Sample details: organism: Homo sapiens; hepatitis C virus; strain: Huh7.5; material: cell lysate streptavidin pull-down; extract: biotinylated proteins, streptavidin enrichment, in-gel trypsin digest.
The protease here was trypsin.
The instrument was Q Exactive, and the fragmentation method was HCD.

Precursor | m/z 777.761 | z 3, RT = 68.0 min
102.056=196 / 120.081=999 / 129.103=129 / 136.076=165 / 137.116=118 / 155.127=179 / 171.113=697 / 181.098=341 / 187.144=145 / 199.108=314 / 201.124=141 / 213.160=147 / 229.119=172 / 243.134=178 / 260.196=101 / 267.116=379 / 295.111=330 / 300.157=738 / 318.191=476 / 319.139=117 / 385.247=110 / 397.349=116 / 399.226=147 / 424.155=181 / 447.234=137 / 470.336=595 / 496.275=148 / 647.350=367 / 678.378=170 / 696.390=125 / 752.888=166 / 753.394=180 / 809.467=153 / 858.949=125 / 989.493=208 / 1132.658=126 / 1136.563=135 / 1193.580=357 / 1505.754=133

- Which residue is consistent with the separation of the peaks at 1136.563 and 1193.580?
  Observed difference: 57.017. Matching residue: glycine (G). Residue mass: 57.021.

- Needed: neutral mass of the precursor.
  The value is 2330.261 Da, the product of (m/z − 1.00728) and 3.

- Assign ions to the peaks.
  102.056 imm(E), 120.081 imm(F), 136.076 imm(Y), 137.116 y1-H2O+, 155.127 y1+, 171.113 b2+, 181.098 int(PT-H2O), 199.108 int(PT), 201.124 int(VT), 213.160 int(IV), 229.119 int(VE), 243.134 int(EI), 300.157 b3+, 318.191 y2+, 319.139 int(GFN), 399.226 int(GEIV), 447.234 y3+, 647.350 y5+, 696.390 b7-H2O+, 752.888 y13++, 753.394 y13++ isotope, 809.467 b8-H2O+, 989.493 y8+, 1136.563 y9+, 1193.580 y10+

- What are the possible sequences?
  LGEIVTTIPTIGFNVETVEYK(+8)
Confidence in the match: 0.98

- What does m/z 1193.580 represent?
  m/z 1193.580 is identified as y10+, representing the last 10 residues (GFNVETVEYK), charge 1+.

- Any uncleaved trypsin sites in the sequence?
  No site was missed.

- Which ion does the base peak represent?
  It is imm(F) at m/z 120.081: the immonium ion of phenylalanine.

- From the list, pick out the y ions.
  y1, y2, y3, y5, y8, y9, y10 and y13.